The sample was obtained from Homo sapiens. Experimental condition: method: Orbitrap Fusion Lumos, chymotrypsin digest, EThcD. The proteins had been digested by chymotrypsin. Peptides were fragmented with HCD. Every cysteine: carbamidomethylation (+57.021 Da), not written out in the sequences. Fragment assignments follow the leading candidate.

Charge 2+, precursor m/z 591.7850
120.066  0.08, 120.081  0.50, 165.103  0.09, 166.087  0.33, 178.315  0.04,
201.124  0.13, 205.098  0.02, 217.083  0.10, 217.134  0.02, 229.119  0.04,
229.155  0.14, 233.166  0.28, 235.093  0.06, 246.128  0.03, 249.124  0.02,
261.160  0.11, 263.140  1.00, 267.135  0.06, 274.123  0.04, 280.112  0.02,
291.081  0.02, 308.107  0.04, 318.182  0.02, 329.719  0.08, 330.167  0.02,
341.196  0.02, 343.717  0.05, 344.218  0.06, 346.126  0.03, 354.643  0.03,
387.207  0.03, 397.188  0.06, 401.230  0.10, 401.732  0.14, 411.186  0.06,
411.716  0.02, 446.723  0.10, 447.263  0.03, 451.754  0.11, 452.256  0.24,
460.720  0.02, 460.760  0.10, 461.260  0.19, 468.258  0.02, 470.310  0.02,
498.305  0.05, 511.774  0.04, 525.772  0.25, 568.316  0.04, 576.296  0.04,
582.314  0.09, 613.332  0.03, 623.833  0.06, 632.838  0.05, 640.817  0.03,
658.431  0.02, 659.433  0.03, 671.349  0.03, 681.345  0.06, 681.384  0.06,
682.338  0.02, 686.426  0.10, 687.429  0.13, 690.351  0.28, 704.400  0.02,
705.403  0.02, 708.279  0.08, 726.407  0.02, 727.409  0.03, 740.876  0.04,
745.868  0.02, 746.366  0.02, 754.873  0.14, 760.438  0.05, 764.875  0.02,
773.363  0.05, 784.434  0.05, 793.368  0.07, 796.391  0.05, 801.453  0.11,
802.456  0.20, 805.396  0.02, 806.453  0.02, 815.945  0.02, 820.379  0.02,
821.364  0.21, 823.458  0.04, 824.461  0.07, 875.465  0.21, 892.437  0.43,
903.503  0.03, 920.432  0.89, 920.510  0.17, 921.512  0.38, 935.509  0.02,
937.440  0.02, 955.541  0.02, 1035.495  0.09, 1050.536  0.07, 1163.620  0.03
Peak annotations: Imm-F = 120.081 | y1 = 166.087 | y2 = 263.140 | a2 = 280.112 | b2 = 308.107 | b5^2 = 354.643 | b6^2 = 411.186 | b7^2 = 460.720 | internal-ERLV = 498.305 | b5 = 708.279 | y6 = 760.438 | a6 = 793.368 | b6 = 821.364 | y7 = 875.465 | a7 = 892.437 | b7 = 920.432 | y8 = 1035.495
Sequences that fit:
#1 FCDERLVPF - 0.99
Calculated monoisotopic mass: 1181.5539 Da | Mass error: +1.3 ppm | Explained intensity: 41% | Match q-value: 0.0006 | Taxon: Homo sapiens | Precursor neutral mass: 1181.555 Da | Termini: one end was not made by the enzyme | Stretches of unproven order: E4-R5